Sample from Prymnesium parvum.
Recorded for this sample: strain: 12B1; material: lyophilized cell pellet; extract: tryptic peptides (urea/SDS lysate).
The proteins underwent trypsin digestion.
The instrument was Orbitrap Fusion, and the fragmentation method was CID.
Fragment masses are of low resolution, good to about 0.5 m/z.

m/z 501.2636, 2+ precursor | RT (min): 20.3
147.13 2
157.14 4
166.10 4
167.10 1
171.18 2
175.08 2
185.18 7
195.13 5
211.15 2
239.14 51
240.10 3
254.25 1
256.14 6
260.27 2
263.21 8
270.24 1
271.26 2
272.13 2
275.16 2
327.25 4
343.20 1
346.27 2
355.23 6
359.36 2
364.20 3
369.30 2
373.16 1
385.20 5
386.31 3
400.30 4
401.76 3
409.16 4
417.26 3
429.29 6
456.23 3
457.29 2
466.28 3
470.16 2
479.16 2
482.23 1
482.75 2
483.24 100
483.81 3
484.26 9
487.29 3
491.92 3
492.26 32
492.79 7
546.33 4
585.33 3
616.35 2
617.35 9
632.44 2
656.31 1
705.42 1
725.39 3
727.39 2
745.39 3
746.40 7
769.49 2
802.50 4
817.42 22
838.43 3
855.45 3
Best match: ALAEAEAAQK
How sure: 99%
Other candidates: none in contention
Chemical formula: C42H72N12O16 | Theoretical neutral mass: 1000.5189 Da | Error: -6.3 ppm | Explained intensity: 30% | Cleavages seen: 8 of 9 | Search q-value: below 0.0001 | Measured neutral mass: 1000.513 Da
Fragment annotation:
ion	m/z
precursor-H2O(2+)	492.26
y8	817.42
y6	617.35
y7	746.40
b2	185.18
b3	256.14
b4	385.20
a2	157.14
y5	546.33
b5	456.23
b6	585.33
b9	855.45
b9-NH3	838.43
y4	417.26
y2	275.16
b8	727.39
y3	346.27
y1	147.13